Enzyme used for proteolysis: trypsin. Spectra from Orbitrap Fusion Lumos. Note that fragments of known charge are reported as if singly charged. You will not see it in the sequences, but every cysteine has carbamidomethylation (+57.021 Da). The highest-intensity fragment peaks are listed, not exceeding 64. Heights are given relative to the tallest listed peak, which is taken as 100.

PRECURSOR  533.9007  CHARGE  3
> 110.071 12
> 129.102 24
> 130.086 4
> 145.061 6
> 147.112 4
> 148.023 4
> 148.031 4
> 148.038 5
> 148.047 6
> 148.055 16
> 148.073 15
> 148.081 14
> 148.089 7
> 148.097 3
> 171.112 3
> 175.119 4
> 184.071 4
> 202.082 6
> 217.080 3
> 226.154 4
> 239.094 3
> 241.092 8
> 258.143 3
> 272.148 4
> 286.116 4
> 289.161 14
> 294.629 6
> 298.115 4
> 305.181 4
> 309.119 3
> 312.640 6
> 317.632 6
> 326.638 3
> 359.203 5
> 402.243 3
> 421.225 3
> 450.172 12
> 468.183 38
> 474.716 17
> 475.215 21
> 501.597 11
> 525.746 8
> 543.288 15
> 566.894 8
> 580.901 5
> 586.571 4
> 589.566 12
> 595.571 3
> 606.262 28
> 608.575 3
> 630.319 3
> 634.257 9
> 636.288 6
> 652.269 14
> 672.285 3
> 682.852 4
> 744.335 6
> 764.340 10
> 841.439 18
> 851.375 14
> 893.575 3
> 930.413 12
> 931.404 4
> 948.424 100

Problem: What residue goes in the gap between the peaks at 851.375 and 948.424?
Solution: The spacing comes out at 97.049. That corresponds to proline (P), residue mass 97.053.

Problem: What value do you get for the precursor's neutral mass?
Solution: 1598.680 Da = 3 × (m/z − 1.00728).

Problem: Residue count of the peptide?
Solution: Residues: 15.

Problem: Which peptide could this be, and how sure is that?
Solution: EHSNPSPSQDTDGTK (confidence 0.99)

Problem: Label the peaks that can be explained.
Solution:
y(1) 147.112
y(3) 305.181
y(6) 636.288
y(7) 764.340
y(8) 851.375
y(9) 948.424
y(9)^2 474.716
b(4) 468.183
b(6) 652.269
b(6)^2 326.638
y(1)-H2O 129.102
y(1)-NH3 130.086
y(9)-H2O 930.413
y(9)-NH3 931.404
b(4)-H2O 450.172
b(6)-H2O 634.257
b(6)-H2O^2 317.632
internal SN-H2O 184.071
internal SN 202.082
internal DT 217.080
immonium H 110.071
y(9)^2 isotope 475.215

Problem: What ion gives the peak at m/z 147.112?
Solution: At m/z 147.112 the ion is y(1), which denotes the last residue (K), charge 1+.

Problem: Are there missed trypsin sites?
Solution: The peptide contains none.